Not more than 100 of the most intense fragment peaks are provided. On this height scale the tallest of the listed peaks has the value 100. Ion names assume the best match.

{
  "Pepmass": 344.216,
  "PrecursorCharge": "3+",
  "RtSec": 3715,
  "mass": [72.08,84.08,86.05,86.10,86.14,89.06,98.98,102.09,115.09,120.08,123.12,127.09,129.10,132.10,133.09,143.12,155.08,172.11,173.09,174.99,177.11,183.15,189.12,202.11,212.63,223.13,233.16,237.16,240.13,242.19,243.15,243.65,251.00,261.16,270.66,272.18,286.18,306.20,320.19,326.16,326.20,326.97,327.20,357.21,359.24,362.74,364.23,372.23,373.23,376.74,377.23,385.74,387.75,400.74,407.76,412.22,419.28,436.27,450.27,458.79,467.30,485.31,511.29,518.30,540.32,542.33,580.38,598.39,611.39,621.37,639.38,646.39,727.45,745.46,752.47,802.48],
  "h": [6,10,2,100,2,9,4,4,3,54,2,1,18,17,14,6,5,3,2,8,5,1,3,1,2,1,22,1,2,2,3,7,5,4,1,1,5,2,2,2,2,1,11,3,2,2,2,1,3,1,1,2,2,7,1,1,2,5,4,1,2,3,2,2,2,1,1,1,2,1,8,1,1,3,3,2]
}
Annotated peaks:
V immonium: 72.08
K-NH3 immonium: 84.08
L/I immonium: 86.10
F immonium: 120.08
int(PG-CO): 127.09
y1: 132.10
int(PG): 155.08
y2: 189.12
a2: 233.16
int(LK): 242.19
b2-H2O: 243.15
b2: 261.16
y3: 286.18
int(EKV): 357.21
b6-H2O++: 364.23
b3-NH3: 372.23
b6++: 373.23
y7-H2O++: 376.74
y7-NH3++: 377.23
y7++: 385.74
b8++: 450.27
int(KEKV): 485.31
b4: 518.30
b5: 646.39
b6-H2O: 727.45
b6: 745.46
y7-H2O: 752.47
Sequence: FLKEKVPGI
Confidence: 99%
Elemental formula: C50H83N11O12
Calculated mass: 1029.6223 Da
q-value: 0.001
Protein match: Threonylcarbamoyladenosine tRNA methylthiotransferase (CDKAL1, Q5VV42)
Organism: Homo sapiens
Precursor neutral mass: 1029.626 Da
Residues whose order the peaks leave open: F1-L2, K3-E4

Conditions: In terms of species, the sample is from Homo sapiens. There was no protease digestion in this experiment. The spectra come from Q Exactive HF, and fragmentation was by HCD.